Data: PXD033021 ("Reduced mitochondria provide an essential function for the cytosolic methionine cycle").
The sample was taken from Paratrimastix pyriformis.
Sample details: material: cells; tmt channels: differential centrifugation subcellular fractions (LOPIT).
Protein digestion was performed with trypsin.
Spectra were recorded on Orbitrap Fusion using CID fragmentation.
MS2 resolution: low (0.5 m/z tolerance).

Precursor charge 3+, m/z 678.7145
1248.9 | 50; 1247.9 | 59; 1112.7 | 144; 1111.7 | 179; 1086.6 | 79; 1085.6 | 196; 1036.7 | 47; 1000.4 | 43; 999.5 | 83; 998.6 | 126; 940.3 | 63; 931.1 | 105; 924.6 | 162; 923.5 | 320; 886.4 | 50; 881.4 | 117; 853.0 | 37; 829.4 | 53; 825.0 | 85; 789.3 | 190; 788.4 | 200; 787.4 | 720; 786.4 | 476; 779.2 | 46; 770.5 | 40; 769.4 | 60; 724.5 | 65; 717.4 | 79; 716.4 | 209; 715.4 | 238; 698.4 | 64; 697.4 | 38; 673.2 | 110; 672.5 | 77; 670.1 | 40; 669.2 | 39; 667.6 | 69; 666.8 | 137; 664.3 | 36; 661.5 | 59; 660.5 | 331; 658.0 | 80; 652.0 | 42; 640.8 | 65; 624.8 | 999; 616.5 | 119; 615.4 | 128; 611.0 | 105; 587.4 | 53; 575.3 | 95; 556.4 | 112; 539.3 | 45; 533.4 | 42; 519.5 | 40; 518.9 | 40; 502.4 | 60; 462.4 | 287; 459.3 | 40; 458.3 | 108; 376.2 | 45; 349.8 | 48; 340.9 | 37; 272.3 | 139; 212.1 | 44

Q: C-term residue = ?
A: Arginine, symbol R.

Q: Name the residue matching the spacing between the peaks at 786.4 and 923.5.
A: Difference 137.1, in line with histidine (H) (residue mass 137.1).

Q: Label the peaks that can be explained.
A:
ion	m/z
b(10)++ or y(11)++	624.8
b(6)	787.4
y(7)	786.4
b(11)++	660.5
y(8)	923.5
y(8)++	462.4
y(6)	715.4
b(6) iso1	788.4
b(9)	1111.7
y(8) iso1	924.6
b(9) iso1	1112.7
b(4) or y(11)-H2O++	615.4
b(8)	998.6
b(15)++	881.4
b(9)++	556.4
y(4)	458.3
b(8) iso1	999.5
b(12)++	724.5
y(9)	1036.7
y(9)++	518.9
y(4) iso1	459.3
y(6)-H2O	697.4

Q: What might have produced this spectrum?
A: (+229.16)-TNGLTAPNIHAQEALVR
Confidence: 99%

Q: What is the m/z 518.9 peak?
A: At m/z 518.9: y(9)++, corresponding to the last 9 residues (IHAQEALVR), charge 2+.